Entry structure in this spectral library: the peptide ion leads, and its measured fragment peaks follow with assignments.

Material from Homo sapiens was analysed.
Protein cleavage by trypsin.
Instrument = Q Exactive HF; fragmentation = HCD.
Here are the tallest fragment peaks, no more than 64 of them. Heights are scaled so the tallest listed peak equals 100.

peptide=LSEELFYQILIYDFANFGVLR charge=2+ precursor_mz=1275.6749
175.119[13] <y(1)+>;
201.123[6] <b(2)+>;
204.087[9];
217.083[5] <internal SE>;
241.083[6] <internal EE-H2O>;
259.094[8] <internal EE>;
274.092[5];
288.202[6] <y(2)+>;
292.130[9] <internal YQ>;
312.156[6] <b(3)-H2O+>;
346.126[13] <internal SEE>;
366.139[6];
372.183[5];
416.192[6];
441.199[10] <b(4)-H2O+>;
444.295[7] <y(4)+>;
459.212[20] <b(4)+>;
529.280[5];
545.305[7];
554.283[7] <b(5)-H2O+>;
572.295[10] <b(5)+>;
588.268[9];
591.357[9] <y(5)+>;
606.274[9];
665.365[7];
701.354[6] <b(6)-H2O+>;
705.407[12] <y(6)+>;
719.357[10] <b(6)+>;
751.324[7];
769.340[7];
776.431[9];
864.417[5] <b(7)-H2O+>;
882.427[8] <b(7)+>;
923.510[38] <y(8)+>;
976.503[19];
1003.021[7];
1010.478[16] <b(8)+>;
1038.540[35] <y(9)+>;
1105.555[7] <b(9)-H2O+>;
1123.569[14] <b(9)+>;
1146.647[5];
1201.601[100] <y(10)+>;
1203.622[12];
1218.623[5];
1236.657[7] <b(10)+>;
1314.690[68] <y(11)+>;
1427.774[84] <y(12)+>;
1482.861[8];
1483.826[5];
1521.807[5];
1540.858[43] <y(13)+>;
1569.911[6];
1651.869[9];
1652.899[8];
1668.917[37] <y(14)+>;
1693.880[13];
1694.910[8];
1715.891[8];
1831.989[46] <y(15)+>;
1832.966[39];
1833.945[13];
1979.065[24] <y(16)+>;
2005.037[38];
2093.150[6]
Confidence in the match: 99%

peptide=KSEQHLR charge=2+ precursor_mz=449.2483
70.066[10];
72.081[5];
74.061[6];
84.045[5] <E-H2O immonium>;
84.081[100] <K-NH3 immonium>;
86.097[7] <L/I immonium>;
87.056[2];
88.040[2];
91.058[2];
101.071[4] <Q immonium>;
101.108[7] <a(1)+>;
102.055[3] <E immonium>;
110.072[13] <H immonium>;
112.087[3] <R-NH3 immonium>;
113.071[2];
115.087[3];
127.087[2];
129.102[56];
130.086[5];
132.077[2];
141.102[2];
147.113[9];
155.081[2];
157.109[2] <y(1)-H2O+>;
175.119[24] <y(1)+>;
181.097[3];
189.087[2];
198.124[3] <b(2)-H2O+>;
199.108[3] <b(2)-NH3+>;
216.135[3] <b(2)+>;
217.083[2];
272.172[5];
288.202[4] <y(2)+>;
328.676[4];
361.027[7];
363.025[8];
376.199[2] <y(6)-H2O++>;
385.214[7];
391.737[4];
396.728[2];
397.701[2];
418.734[2];
419.227[2];
420.220[4];
425.261[6] <y(3)+>;
426.750[3];
427.245[2];
431.212[2];
431.731[3];
432.221[5];
440.242[21] <parent-H2O++>;
440.737[29] <parent-NH3++>;
457.290[2];
519.292[4];
528.329[3];
553.321[12] <y(4)+>;
656.344[4];
682.365[17] <y(5)+>;
722.374[2];
723.378[3] <b(6)+>;
751.384[4] <y(6)-H2O+>;
752.369[4] <y(6)-NH3+>;
769.395[45] <y(6)+>;
779.382[4]
Confidence in the match: 99%

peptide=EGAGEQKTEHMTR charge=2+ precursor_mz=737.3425
110.072[9] <H immonium>;
129.102[28];
175.119[54] <y(1)+>;
187.072[15] <b(2)+>;
204.134[9];
240.098[8] <b(3)-H2O+>;
240.135[7];
258.108[8] <b(3)+>;
266.153[7];
276.166[10] <y(2)+>;
297.119[7] <b(4)-H2O+>;
303.408[7];
336.178[8];
337.172[9];
401.168[7];
407.206[11] <y(3)+>;
417.220[9];
426.160[9] <b(5)-H2O+>;
462.235[7];
507.240[9] <y(8)-NH3++>;
537.254[7];
538.247[9];
544.266[24] <y(4)+>;
582.247[9];
607.899[14];
608.789[20] <y(10)++>;
609.292[25] <y(10)++ M+1>;
622.153[7];
626.447[8];
627.340[21];
632.324[17];
633.314[7];
633.706[7];
644.309[13] <y(11)++>;
652.803[11];
657.259[11];
659.336[22];
663.271[9];
665.309[12];
667.228[7];
672.819[19] <y(12)++>;
673.311[22] <y(5)+>;
673.385[23];
674.307[61];
674.647[7];
676.817[10];
682.864[17];
683.378[21];
688.161[7];
696.879[22];
702.339[14];
705.391[61];
706.405[19];
714.864[19];
715.366[29];
719.354[83];
719.820[15];
720.348[89];
721.333[23];
728.336[100] <parent-H2O++>;
774.357[47] <y(6)+>;
902.455[25] <y(7)+>;
903.447[11];
1030.514[16] <y(8)+>
Confidence in the match: 99%

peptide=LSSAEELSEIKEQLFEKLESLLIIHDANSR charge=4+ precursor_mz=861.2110
246.157[17];
270.146[18] <b(3)-H2O+>;
350.163[33] <y(6)++>;
406.703[15] <y(7)++>;
447.231[28] <y(4)+>;
562.261[45] <y(5)+>;
617.287[20] <b(6)+>;
699.316[100] <y(6)+>;
702.358[22];
741.408[19];
748.324[16];
763.733[15];
792.401[17];
795.426[19];
803.381[15];
811.176[17] <y(28)++++>;
811.433[34] <y(28)++++ M+1>;
812.401[94] <y(7)+>;
833.146[19];
833.457[19];
852.438[28];
872.479[17];
879.437[18];
904.817[28] <y(23)+++>;
925.485[58] <y(8)+>;
927.484[14];
942.512[22] <y(24)+++>;
943.193[25];
943.514[28];
979.513[13];
984.485[21];
985.524[21] <y(25)+++>;
993.530[14];
1001.515[17];
1011.526[13];
1012.023[24];
1028.548[21] <y(26)+++>;
1029.224[34];
1029.538[23] <b(18)-NH3++>;
1038.578[37] <y(9)+>;
1039.562[21];
1052.561[24];
1061.552[23];
1069.574[14];
1075.560[14];
1081.241[18] <y(28)+++>;
1081.578[39] <y(28)+++ M+1>;
1081.897[44];
1097.549[19];
1105.550[17];
1110.246[19] <y(29)+++>;
1117.593[17];
1128.111[14] <y(19)++>;
1128.600[25];
1140.562[16];
1142.615[16];
1162.590[13];
1238.675[24] <y(11)+>;
1259.682[14];
1367.723[25] <y(12)+>;
1368.706[13];
1403.718[38];
1480.827[15] <y(13)+>;
1536.837[14]
Confidence in the match: 99%

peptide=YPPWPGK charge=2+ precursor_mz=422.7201
60.045[5];
70.066[74] <P immonium>;
72.082[100];
74.061[8];
84.045[7];
84.081[16] <K-NH3 immonium>;
86.097[67];
87.056[3];
88.040[4];
101.071[4];
102.055[7];
110.072[23];
112.087[5];
120.081[15];
129.103[21] <y(1)-H2O+>;
130.065[4];
130.087[7] <y(1)-NH3+>;
136.076[52] <Y immonium>;
143.118[15];
147.113[14] <y(1)+>;
157.134[9];
158.092[4];
159.091[7] <W immonium>;
170.060[8];
171.113[10];
173.129[11];
175.119[22];
185.129[3];
187.108[6] <y(2)-NH3+>;
197.129[8];
199.181[3];
201.124[6];
204.135[3] <y(2)+>;
215.140[3];
230.151[3];
233.129[16] <a(2)+>;
254.150[3];
255.146[6];
256.146[4];
261.124[5] <b(2)+>;
272.171[5];
284.139[5];
292.663[5] <y(5)++>;
301.187[43] <y(3)+>;
341.191[21] <y(6)++>;
359.244[4];
363.721[5];
384.178[4];
386.215[3];
407.846[3];
413.682[5];
442.279[3];
458.310[5];
472.289[11];
482.205[4];
504.216[6];
526.229[3];
571.383[3];
572.358[4];
584.319[9] <y(5)+>;
587.389[4];
672.403[3];
673.408[8];
681.372[3] <y(6)+>
Confidence in the match: 98%

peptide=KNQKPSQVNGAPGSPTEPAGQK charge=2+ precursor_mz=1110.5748
239.150[4];
240.135[4];
243.109[6] <internal NQ>;
303.388[3];
332.193[7] <y(3)+>;
354.178[10] <b(3)-NH3+>;
371.205[9] <b(3)+>;
482.271[8] <b(4)-NH3+>;
499.299[33] <b(4)+>;
500.284[64] <y(5)+>;
539.272[7];
629.329[5] <y(6)+>;
775.771[6];
782.412[4];
811.443[5] <b(7)+>;
827.423[30] <y(8)+>;
860.938[4] <b(17)++>;
884.387[4];
903.420[10];
908.379[4];
910.513[15] <b(8)+>;
914.460[6] <y(9)+>;
922.422[4];
925.472[5] <y(19)++>;
961.241[5];
971.487[3] <y(10)+>;
973.496[4] <b(20)++>;
980.995[4] <y(20)-NH3++>;
989.513[4] <y(20)++>;
1012.521[4];
1024.545[9] <b(9)+>;
1030.499[100];
1037.516[9] <b(21)++>;
1046.534[17] <y(21)++>;
1050.518[5] <y(11)-H2O+>;
1059.521[15];
1063.442[3];
1068.534[77] <y(11)+>;
1077.532[33];
1080.525[4];
1081.558[5];
1092.508[5];
1093.066[4];
1093.551[7];
1101.573[22] <parent-H2O++>;
1102.062[66] <parent-NH3++>;
1134.598[3] <b(11)-H2O+>;
1135.588[8] <b(11)-NH3+>;
1139.570[7] <y(12)+>;
1142.455[5];
1152.613[54] <b(11)+>;
1196.591[11] <y(13)+>;
1197.609[4];
1310.638[16] <y(14)+>;
1375.713[4] <b(14)-H2O+>;
1376.695[4] <b(14)-NH3+>;
1393.721[20] <b(14)+>;
1409.704[6] <y(15)+>;
1624.801[4] <y(17)+>;
1703.841[10] <b(17)-NH3+>;
1720.874[42] <b(17)+>;
1721.853[80] <y(18)+>;
1849.981[4];
1888.996[4]
Confidence in the match: 99%